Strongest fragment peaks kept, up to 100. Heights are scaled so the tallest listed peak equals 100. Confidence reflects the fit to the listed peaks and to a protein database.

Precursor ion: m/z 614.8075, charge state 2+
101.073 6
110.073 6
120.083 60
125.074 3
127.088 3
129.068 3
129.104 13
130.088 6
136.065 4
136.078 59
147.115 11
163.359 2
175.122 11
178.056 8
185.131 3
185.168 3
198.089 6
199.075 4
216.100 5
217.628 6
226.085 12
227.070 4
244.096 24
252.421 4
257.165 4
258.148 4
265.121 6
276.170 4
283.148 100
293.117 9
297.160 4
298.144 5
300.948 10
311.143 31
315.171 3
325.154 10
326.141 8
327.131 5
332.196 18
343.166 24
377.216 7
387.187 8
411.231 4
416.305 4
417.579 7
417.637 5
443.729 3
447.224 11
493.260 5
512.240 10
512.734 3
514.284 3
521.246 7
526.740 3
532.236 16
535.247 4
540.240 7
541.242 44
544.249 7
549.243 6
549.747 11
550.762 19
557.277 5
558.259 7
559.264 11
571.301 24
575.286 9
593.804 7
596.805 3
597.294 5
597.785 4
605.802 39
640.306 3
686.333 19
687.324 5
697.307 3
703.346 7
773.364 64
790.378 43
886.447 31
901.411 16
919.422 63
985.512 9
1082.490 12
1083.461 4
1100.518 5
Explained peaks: 175.122 [y1] | 276.170 [y2] | 377.216 [y3] | 514.284 [y4] | 571.301 [y5] | 686.333 [y6] | 773.364 [y7] | 387.187 [y7²⁺] | 886.447 [y8] | 443.729 [y8²⁺] | 985.512 [y9] | 493.260 [y9²⁺] | 244.096 [b2] | 343.166 [b3] | 226.085 [b2-H2O] | 227.070 [b2-NH3] | 325.154 [b3-H2O] | 326.141 [b3-NH3] | 640.306 [b6-H2O] | 697.307 [b7-H2O] | 101.073 [a1] | 216.100 [a2] | 315.171 [a3] | 605.802 [precursor-H2O²⁺] | 110.073 [H immonium]
Candidates:
#1 QDVISDGHTTR: 0.99
Elemental formula: C49H81N17O20; Monoisotopic mass: 1227.5844 Da; Precursor error: +13.1 ppm; Intensity explained: 30%; Precursor neutral mass: 1227.600 Da; Stretches of unproven order: Q1-D2

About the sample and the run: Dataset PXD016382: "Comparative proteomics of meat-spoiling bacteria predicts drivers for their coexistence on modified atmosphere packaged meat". Sample details: material: bacterial cells; medium: meat simulation medium; time: exponential growth phase. The peptides result from digestion with trypsin. Run on Q Exactive HF-X, fragmented with HCD.